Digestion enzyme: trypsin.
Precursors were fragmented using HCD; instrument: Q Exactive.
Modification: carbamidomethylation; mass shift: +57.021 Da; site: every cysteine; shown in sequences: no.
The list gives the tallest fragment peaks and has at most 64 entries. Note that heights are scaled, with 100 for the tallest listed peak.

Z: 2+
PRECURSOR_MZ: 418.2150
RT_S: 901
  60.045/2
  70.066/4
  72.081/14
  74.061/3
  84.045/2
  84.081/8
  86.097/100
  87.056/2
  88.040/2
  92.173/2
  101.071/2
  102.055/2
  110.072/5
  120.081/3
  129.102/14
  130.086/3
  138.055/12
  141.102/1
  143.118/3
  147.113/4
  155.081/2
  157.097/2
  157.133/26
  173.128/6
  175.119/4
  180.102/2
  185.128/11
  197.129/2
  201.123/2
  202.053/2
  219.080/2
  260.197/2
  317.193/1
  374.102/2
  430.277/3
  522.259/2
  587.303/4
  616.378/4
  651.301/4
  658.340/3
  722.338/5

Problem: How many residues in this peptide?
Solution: Number of residues: 7.

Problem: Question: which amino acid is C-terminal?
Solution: K = lysine.

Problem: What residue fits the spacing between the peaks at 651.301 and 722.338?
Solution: Here the gap is 71.037, a match for alanine (A) with its residue mass of 71.037.

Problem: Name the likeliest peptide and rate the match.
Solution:
#1 LAEDM[Oxidation]LK (prob. 0.99)

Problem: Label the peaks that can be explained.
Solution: 84.05 [Imm-E-H2O]; 84.08 [Imm-K-NH3]; 86.10 [Imm-L/I]; 88.04 [Imm-D]; 102.06 [Imm-E]; 129.10 [y1-H2O]; 130.09 [y1-NH3]; 147.11 [y1]; 157.13 [a2]; 185.13 [b2]; 260.20 [y2]; 522.26 [y4]; 587.30 [y5-CH4SO]; 651.30 [y5]; 658.34 [y6-CH4SO]; 722.34 [y6]

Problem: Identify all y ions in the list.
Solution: y1, y2, y4, y5 and y6.

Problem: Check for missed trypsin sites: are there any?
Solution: None present.

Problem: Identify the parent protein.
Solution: Asparagine--tRNA ligase (asnS, B6EKD0), residues 265 to 271.